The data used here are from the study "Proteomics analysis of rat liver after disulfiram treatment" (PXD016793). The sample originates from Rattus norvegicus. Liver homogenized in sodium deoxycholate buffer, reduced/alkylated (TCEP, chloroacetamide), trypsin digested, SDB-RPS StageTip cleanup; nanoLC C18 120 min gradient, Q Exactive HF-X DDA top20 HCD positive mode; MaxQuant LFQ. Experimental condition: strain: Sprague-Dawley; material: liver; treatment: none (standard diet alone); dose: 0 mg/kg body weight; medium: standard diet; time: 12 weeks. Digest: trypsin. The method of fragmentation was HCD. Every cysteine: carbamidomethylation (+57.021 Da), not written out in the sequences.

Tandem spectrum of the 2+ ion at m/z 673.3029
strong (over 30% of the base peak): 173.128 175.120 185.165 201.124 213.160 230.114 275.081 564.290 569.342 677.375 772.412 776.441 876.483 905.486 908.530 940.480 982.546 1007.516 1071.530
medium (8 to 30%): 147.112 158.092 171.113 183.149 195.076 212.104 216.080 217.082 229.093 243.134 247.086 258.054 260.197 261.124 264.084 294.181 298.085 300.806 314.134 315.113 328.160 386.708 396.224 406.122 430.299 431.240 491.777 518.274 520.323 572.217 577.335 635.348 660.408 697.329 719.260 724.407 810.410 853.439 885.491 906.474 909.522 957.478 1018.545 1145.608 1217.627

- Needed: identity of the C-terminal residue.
  Residue: lysine (K).

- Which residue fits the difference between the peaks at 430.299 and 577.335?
  The difference is 147.036, which corresponds to methionine (M) with oxidation, residue mass 147.035.

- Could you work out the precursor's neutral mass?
  First m/z − 1.00728, then × 2: 1344.591 Da.

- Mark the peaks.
  147.112 y1 +K, 260.197 y2 +I, 430.299 y4 +GL, 577.335 y5 +M[Oxidation], 724.407 y6 +F, 853.439 y7 +E, 940.480 y8 +S, 1071.530 y9 +M, 275.081 b2 +NC, 406.122 b3 +M, 660.408 y6-CH4SO, 876.483 y8-CH4SO, 1007.516 y9-CH4SO, 258.054 b2-NH3, 247.086 a2

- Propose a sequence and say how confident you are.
  NCMSEFM[Oxidation]GLIK - almost certain, 99%
Probable second peptide in the scan: VGGNIEVLGFNAR/2 at m/z 673.37, with 175.120 y1, 328.160 b4, 564.290 y5, 677.375 y6, 776.441 y7, 905.486 y8